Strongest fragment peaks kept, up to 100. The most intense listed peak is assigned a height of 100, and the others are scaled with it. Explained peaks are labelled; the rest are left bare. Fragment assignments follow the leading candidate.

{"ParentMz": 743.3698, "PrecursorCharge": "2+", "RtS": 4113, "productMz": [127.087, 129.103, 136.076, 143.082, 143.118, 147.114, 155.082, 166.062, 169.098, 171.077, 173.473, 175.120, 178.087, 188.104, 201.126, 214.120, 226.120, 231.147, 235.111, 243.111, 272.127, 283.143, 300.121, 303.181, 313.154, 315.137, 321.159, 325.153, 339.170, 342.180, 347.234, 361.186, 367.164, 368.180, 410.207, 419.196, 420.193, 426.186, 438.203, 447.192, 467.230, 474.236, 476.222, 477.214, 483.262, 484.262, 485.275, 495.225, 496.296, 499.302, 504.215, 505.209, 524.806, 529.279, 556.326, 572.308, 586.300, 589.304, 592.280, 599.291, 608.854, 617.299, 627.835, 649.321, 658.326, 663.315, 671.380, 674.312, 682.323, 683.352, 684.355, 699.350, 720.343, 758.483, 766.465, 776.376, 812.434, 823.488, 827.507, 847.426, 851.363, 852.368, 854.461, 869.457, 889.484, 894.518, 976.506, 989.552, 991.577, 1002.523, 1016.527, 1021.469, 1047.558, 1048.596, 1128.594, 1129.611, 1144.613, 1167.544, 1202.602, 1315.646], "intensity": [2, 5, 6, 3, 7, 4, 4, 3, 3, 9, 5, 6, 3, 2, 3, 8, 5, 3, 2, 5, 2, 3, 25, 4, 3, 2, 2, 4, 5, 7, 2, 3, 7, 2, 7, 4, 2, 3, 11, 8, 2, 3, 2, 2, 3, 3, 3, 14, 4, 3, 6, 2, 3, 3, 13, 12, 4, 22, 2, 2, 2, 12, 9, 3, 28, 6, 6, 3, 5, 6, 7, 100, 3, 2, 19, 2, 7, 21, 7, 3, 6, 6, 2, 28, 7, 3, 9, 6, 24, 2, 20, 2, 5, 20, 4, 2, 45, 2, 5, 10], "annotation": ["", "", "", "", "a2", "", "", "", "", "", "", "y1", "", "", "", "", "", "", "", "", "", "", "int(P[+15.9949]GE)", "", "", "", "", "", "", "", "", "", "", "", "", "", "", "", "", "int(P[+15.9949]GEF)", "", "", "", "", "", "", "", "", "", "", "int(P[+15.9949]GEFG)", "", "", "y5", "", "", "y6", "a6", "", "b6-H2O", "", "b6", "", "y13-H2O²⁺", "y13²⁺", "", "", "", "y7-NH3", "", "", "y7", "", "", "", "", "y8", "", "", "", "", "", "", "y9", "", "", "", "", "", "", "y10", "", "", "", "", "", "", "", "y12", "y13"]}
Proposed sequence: GIP[+15.9949]GEFGLP[+15.9949]GP[+15.9949]AGP[+15.9949]R [medium]

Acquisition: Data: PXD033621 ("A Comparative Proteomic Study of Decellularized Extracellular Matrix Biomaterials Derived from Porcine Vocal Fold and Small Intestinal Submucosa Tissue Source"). Sample source (organism): Sus scrofa. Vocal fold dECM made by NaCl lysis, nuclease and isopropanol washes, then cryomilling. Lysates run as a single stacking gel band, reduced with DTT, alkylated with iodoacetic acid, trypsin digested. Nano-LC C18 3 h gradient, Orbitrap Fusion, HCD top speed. Sample conditions: material: small intestinal submucosa; treatment: decellularized (commercial). The sample was digested using trypsin. Data were collected on Orbitrap Fusion.